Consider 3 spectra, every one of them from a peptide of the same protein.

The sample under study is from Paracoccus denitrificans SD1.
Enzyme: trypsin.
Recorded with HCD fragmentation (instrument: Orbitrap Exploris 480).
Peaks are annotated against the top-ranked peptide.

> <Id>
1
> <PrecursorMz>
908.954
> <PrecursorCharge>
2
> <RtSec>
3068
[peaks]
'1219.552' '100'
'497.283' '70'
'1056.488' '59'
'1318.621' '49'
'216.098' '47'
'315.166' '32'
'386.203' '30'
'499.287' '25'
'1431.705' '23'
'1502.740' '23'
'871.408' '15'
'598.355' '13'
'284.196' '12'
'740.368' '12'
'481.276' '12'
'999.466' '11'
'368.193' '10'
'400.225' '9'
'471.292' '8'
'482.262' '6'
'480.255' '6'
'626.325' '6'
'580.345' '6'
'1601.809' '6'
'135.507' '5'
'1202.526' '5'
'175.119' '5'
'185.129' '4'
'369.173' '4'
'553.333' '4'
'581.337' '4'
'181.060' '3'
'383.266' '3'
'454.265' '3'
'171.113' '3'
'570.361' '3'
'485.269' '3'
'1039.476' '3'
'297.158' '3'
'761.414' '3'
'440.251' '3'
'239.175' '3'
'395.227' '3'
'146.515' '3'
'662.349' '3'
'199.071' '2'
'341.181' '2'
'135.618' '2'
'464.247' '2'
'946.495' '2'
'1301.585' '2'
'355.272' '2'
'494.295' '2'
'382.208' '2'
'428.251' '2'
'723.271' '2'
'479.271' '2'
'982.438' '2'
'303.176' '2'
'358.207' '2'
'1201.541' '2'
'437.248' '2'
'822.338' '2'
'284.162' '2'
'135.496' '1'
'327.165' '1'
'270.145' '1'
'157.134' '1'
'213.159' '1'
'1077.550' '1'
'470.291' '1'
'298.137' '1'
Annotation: 175.12 y1 +R, 303.18 y3 +GA, 400.23 y4 +P, 497.28 y5 +P, 626.33 y6 +E, 740.37 y7 +N, 871.41 y8 +M, 999.47 y9 +Q, 1056.49 y10 +G, 1219.55 y11 +Y, 1318.62 y12 +V, 1431.71 y13 +L, 1502.74 y14 +A, 1601.81 y15 +V, 216.10 b2 +SQ, 315.17 b3 +V, 386.20 b4 +A, 499.29 b5 +L, 598.36 b6 +V, 761.41 b7 +Y, 946.50 b9 +GQ, 480.26 y5-NH3, 982.44 y9-NH3, 1201.54 y11-H2O, 1202.53 y11-NH3, 1301.59 y12-NH3, 199.07 b2-NH3, 297.16 b3-H2O, 298.14 b3-NH3, 368.19 b4-H2O, 369.17 b4-NH3, 481.28 b5-H2O, 482.26 b5-NH3, 580.35 b6-H2O, 358.21 a4, 471.29 a5, 570.36 a6, 157.13 int(AL-CO), 171.11 int(VA), 185.13 int(AL), 213.16 int(LV), 284.20 int(VAL), 383.27 int(VALV)
Match: SQVALVYGQMNEPPGAR [confident]

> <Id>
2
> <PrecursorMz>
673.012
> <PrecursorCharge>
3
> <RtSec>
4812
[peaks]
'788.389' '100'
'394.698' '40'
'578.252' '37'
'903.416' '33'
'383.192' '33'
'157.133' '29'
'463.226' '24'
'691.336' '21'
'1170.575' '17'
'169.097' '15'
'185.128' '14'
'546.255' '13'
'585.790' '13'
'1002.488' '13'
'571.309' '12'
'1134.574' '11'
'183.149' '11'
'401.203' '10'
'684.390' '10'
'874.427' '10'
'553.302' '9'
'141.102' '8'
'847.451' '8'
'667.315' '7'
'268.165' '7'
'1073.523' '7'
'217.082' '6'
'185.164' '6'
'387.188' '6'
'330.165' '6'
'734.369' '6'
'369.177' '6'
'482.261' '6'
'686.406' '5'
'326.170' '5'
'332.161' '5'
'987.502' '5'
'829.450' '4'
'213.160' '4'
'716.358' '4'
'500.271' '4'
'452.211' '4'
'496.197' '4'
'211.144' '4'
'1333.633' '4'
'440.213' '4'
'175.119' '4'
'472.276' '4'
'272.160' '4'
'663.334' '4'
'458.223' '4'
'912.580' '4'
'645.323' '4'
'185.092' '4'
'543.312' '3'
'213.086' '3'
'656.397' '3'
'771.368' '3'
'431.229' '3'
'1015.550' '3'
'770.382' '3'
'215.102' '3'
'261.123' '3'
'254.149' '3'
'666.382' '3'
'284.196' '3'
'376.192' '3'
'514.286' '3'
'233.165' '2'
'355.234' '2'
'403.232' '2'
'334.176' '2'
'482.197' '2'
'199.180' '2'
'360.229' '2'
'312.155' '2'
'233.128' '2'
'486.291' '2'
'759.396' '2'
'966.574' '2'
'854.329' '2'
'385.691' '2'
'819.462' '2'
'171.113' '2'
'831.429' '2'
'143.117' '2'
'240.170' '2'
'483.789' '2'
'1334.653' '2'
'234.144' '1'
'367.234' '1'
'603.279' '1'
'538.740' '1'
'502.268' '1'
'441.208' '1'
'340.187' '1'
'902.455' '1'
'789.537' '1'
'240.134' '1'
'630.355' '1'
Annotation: 175.12 y1 +R, 376.19 y3 +NS, 463.23 y4 +S, 578.25 y5 +D, 691.34 y6 +L, 788.39 y7 +P, 394.70 y7²⁺, 903.42 y8 +D, 452.21 y8²⁺, 1002.49 y9 +V, 1073.52 y10 +A, 1170.58 y11 +P, 585.79 y11²⁺, 1333.63 y12 +Y, 185.13 b2 +AI, 272.16 b3 +S, 401.20 b4 +E, 514.29 b5 +L, 571.31 b6 +G, 684.39 b7 +I, 847.45 b8 +Y, 1015.55 b10 +PA, 770.38 y7-H2O, 771.37 y7-NH3, 385.69 y7-H2O²⁺, 254.15 b3-H2O, 383.19 b4-H2O, 553.30 b6-H2O, 666.38 b7-H2O, 829.45 b8-H2O, 157.13 a2, 486.29 a5, 543.31 a6, 656.40 a7, 819.46 a8, 141.10 int(PA-CO), 143.12 int(LG-CO), 169.10 int(PA), 171.11 int(LG), 183.15 int(PL-CO), 185.09 int(DP-CO), 211.14 int(PL), 213.09 int(DP), 215.10 int(VD), 217.08 int(SE), 233.13 int(YP-CO), 261.12 int(YP), 268.17 int(PAV), 284.20 int(LGI), 312.16 int(VDP), 326.17 int(DPL), 330.17 int(ISE), 332.16 int(YPA), 334.18 int(GIY), 387.19 int(SELG), 431.23 int(GIYP)
Match: AISELGIYPAVDPLDSNSR [confident]

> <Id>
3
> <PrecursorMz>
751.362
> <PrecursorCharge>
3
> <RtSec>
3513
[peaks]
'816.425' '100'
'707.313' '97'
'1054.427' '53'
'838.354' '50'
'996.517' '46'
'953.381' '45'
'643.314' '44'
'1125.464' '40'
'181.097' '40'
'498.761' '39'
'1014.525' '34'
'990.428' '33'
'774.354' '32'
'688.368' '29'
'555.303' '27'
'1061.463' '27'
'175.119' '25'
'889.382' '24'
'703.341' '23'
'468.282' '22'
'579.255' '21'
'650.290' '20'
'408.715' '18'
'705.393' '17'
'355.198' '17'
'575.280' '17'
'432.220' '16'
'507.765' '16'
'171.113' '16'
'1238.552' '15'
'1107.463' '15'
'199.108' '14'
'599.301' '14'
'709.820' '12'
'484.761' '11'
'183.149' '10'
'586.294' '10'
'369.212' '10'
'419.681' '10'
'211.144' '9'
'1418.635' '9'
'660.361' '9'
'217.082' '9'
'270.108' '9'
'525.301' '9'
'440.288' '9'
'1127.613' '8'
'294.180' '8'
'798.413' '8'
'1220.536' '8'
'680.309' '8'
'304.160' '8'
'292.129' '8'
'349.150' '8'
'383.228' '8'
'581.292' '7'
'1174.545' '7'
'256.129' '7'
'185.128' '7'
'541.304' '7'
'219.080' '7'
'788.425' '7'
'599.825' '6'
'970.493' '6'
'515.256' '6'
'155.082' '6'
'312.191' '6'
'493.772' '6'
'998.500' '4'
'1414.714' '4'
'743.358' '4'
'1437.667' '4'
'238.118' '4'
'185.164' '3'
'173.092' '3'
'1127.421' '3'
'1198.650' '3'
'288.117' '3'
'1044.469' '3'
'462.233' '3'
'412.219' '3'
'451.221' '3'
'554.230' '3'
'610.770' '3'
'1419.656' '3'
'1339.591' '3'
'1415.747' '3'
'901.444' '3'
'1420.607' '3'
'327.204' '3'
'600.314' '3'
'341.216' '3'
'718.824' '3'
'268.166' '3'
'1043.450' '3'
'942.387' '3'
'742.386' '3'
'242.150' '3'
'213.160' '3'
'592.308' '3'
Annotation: 175.12 y1 +R, 304.16 y2 +E, 432.22 y3 +Q, 579.26 y4 +M(ox), 650.29 y5 +A, 707.31 y6 +G, 838.35 y7 +M, 419.68 y7²⁺, 953.38 y8 +D, 1054.43 y9 +T, 1125.46 y10 +A, 1238.55 y11 +L, 1339.59 y12 +T, 718.82 y13²⁺ +P, 211.14 b2 +IP, 369.21 b4 +SA, 468.28 b5 +V, 525.30 b6 +G, 688.37 b7 +Y, 816.43 b8 +Q, 1014.53 b10 +PT, 1127.61 b11 +L, 1198.65 b12 +A, 1414.71 b14 +TD, 515.26 y4-CH4SO, 586.29 y5-CH4SO, 643.31 y6-CH4SO, 774.35 y7-CH4SO, 889.38 y8-CH4SO, 990.43 y9-CH4SO, 1061.46 y10-CH4SO, 1107.46 y10-H2O, 554.23 y10-H2O²⁺, 1174.55 y11-CH4SO, 1220.54 y11-H2O, 610.77 y11-H2O²⁺, 1418.64 y13-H2O, 709.82 y13-H2O²⁺, 798.41 b8-H2O, 996.52 b10-H2O, 183.15 a2, 341.22 a4, 440.29 a5, 788.43 a8, 155.08 int(AT-H2O), 171.11 int(AV), 173.09 int(AT), 181.10 int(PT-H2O), 185.13 int(LA), 199.11 int(PT), 217.08 int(TD), 219.08 int(AM(ox)), 238.12 int(PSA-H2O), 256.13 int(PSA), 270.11 int(ATD-H2O), 288.12 int(ATD), 292.13 int(YQ), 294.18 int(PTL-H2O), 312.19 int(PTL), 349.15 int(GYQ), 355.20 int(PSAV), 383.23 int(PTLA), 412.22 int(PSAVG), 575.28 int(PSAVGY), 599.30 int(PTLATD)
Match: IPSAVGYQPTLATDMGAM(ox)QER [confident]

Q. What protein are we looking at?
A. ATP synthase subunit beta (atpD, A1B8P0).

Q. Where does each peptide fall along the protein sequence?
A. SQVALVYGQMNEPPGAR (209-225), IPSAVGYQPTLATDMGAMQER (271-291), AISELGIYPAVDPLDSNSR (334-352).

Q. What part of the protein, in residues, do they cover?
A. Coverage by residue: 57 of 474 (12%).